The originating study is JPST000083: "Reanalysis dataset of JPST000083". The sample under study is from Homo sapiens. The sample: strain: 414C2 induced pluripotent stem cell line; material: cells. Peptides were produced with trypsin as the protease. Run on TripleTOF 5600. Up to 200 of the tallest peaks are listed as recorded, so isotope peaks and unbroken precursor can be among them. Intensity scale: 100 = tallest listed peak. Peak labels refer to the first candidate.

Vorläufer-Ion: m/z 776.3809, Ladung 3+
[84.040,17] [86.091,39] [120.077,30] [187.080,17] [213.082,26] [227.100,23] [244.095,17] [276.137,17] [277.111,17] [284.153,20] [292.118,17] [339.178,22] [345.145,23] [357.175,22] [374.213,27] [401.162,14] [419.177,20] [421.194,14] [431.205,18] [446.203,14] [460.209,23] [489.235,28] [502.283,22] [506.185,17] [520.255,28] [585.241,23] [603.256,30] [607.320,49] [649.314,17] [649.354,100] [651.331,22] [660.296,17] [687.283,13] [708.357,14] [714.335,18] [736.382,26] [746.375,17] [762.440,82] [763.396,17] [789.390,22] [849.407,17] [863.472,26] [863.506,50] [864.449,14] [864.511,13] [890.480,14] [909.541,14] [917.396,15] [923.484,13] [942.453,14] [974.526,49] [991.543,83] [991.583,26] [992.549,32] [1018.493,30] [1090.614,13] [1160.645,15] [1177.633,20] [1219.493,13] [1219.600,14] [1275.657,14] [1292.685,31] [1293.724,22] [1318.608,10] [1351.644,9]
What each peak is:
* 374.213 = y3
* 502.283 = y4
* 649.354 = y5
* 762.440 = y6
* 863.472 = y7
* 991.543 = y8
* 1090.614 = y9
* 1177.633 = y10
* 1292.685 = y11
* 401.162 = b4
* 974.526 = y8-NH3
* 1275.657 = y11-NH3
* 1219.493 = b11-H2O
* 992.549 = y8 isotope
Rank 1: VEDGFPDFQDSVQTLFQQAR, probability 0.90
PTMs: none | Formula: C103H151N27O35 | Precursor error: +14.7 ppm | Share of listed intensity explained: 33% | Bond coverage: 10 of 19 | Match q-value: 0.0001 | Protein: NGFI-A-binding protein 1 (NAB1, Q13506) | Position in protein: 334-353 | Protein's organism: Homo sapiens | Neutral mass: 2326.121 Da